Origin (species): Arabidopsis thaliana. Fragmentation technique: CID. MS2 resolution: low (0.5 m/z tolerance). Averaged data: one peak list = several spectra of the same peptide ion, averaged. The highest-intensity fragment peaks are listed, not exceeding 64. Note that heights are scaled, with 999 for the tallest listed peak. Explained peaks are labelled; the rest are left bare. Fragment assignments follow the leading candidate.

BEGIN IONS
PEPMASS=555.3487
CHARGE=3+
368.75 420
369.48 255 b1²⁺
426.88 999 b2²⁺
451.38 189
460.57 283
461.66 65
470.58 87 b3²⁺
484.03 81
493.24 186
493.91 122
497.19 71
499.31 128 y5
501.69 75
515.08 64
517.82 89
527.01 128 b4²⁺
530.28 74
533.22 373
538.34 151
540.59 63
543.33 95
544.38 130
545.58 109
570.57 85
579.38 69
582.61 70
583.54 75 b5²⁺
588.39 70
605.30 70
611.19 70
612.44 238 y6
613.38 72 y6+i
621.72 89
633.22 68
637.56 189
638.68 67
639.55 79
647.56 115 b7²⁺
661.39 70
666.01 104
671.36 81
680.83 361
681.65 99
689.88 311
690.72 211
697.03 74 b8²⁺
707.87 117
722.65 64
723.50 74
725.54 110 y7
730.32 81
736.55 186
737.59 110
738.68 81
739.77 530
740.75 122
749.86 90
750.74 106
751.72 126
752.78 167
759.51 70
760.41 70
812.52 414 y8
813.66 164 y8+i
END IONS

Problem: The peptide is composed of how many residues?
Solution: Residue count: 10.

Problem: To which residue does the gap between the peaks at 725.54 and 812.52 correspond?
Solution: The gap is 86.98, which matches serine (S), residue mass 87.03.

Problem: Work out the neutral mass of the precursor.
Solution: 1663.024 Da. Working: subtract the proton mass 1.00728 from the m/z, then multiply by 3.

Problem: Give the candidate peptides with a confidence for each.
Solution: [iTRAQ8plex]-K[iTRAQ8plex]DSIIGAVPR (confidence 0.99)

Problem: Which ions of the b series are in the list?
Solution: b1, b2, b3, b4, b5, b7 and b8.

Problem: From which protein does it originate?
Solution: Thioredoxin M4, chloroplastic (At3g15360, Q9SEU6), residues 171 to 180.

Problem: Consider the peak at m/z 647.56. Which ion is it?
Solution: Assignment for m/z 647.56: b7²⁺, i.e. the first 7 residues (KDSIIGA), charge 2+.

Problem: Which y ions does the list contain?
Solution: y5, y6, y7 and y8.